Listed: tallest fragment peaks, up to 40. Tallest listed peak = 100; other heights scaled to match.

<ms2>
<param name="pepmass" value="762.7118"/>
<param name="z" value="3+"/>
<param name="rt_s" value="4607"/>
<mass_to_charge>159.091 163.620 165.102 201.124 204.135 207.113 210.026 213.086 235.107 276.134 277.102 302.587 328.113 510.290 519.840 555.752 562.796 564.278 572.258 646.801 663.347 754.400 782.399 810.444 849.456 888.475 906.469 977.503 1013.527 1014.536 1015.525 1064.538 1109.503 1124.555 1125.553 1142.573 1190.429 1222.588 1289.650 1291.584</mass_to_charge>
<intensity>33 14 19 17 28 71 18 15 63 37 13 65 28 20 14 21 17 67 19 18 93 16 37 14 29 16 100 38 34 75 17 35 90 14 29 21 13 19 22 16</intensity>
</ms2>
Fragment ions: 204.14 = y2; 564.28 = y5; 663.35 = y6; 849.46 = y8; 906.47 = y9; 977.50 = y10; 1064.54 = y11; 572.26 = b4; 782.40 = b6; 1109.50 = b9; 1222.59 = b10; 754.40 = a6; 201.12 = int(IS); 213.09 = int(PD); 328.11 = int(PDD); 159.09 = Imm-W
Potential peptides:
1. WTFHPLPDDISAGSVVSC(+57.02)LGK	99%
Mods: carbamidomethylation on C18
Calculated monoisotopic mass: 2285.1151 Da
Error: -0.6 ppm
Explained intensity: 50%
Protein: Uncharacterized protein (ASPBRDRAFT_201675, A0A1L9U1N3)
Location: 195-215
Measured neutral mass: 2285.114 Da

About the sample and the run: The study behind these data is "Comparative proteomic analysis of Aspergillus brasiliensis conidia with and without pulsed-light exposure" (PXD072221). In terms of species, the sample is from Aspergillus brasiliensis CBS 101740. Recorded for this sample: strain: CBS 101740; material: conidia; treatment: untreated control; dose: 0 J/cm2. Protein digestion was performed with trypsin. Instrument: Q Exactive HF.